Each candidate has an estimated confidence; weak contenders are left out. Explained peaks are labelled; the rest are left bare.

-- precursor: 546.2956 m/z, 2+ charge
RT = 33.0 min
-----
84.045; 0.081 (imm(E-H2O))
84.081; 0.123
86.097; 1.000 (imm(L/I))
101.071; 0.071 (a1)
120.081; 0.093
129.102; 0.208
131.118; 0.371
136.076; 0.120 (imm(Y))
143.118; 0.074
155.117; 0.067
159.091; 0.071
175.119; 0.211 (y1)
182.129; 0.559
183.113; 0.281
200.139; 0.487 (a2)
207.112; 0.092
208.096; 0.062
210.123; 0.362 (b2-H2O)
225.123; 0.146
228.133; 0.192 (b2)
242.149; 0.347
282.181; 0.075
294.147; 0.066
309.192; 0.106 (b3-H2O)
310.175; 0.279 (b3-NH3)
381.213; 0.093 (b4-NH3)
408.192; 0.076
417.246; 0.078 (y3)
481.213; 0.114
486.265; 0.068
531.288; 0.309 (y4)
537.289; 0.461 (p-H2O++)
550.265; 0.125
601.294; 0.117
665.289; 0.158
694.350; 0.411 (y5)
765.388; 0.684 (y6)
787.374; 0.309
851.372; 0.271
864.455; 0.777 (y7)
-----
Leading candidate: QVVAYNIER (confident)
PTMs: none
Theoretical neutral mass: 1090.5771 Da
Precursor mass error: -0.4 ppm
Backbone bonds with an ion: 6 of 8
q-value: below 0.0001
Observed mass: 1090.577 Da
Stretches of unproven order: Q1-V2, I7-E8

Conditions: The biological source of the sample is Maribacter sp. MAR_2009_72. Conditions of this sample: strain: MAR_2009_72 (DSM 29384); material: cells; medium: HaHa_100V with 0.3 g/L casamino acids; treatment: galactose; dose: 2 g/L; time: harvest at OD600 0.25. Digested with trypsin. MS instrument: Q Exactive HF | fragmentation: HCD.